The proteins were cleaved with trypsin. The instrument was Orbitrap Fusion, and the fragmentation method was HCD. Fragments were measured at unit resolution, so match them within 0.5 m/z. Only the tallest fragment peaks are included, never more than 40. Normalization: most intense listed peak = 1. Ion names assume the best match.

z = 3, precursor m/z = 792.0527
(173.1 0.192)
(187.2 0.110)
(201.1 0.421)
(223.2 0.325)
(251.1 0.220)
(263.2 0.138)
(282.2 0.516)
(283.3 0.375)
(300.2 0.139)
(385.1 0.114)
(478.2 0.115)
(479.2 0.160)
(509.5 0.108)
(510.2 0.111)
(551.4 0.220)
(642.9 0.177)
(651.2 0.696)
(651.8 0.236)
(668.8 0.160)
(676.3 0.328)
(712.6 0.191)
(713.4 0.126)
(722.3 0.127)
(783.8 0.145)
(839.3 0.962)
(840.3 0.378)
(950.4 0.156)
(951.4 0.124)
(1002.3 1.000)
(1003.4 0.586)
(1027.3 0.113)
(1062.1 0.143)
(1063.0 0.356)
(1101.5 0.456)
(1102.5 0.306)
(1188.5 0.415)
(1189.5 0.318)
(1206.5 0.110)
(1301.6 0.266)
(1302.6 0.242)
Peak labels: none made
Peptide call: unidentified